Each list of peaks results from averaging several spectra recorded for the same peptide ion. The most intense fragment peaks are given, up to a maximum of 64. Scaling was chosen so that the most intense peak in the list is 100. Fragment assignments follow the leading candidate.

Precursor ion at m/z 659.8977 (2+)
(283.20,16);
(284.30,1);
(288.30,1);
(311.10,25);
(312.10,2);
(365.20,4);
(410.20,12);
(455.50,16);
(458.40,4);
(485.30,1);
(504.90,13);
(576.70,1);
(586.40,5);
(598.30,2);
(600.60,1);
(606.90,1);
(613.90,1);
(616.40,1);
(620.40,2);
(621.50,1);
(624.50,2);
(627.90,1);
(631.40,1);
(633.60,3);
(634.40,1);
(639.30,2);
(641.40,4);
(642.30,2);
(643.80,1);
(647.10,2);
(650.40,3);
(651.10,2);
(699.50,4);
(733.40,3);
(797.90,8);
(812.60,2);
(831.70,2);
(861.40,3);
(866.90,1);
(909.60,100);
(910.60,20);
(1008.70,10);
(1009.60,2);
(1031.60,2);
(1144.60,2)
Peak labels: [(909.60, "y8"), (311.10, "b2"), (910.60, "y8 isotope"), (283.20, "a2"), (455.50, "y8(2+)"), (504.90, "y9(2+)"), (410.20, "b3"), (1008.70, "y9"), (586.40, "y5"), (458.40, "y4"), (699.50, "y6"), (733.40, "b6"), (861.40, "b7"), (1009.60, "y9 isotope"), (620.40, "b5"), (1031.60, "b9")]
Best match: YFVPLLQGLLR [very high]
Modified residues: none
Molecular formula: C65H103N15O14
Calculated monoisotopic mass: 1317.7809 Da
Matched intensity: 80%
Cleavages seen: 6 of 10
Source protein: Importin subunit beta-2 (kap104, O14089)
Residues: 498-508

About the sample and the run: Derived from Schizosaccharomyces pombe. Acquired with CID fragmentation. Expect fragment mass errors of up to 0.5 m/z.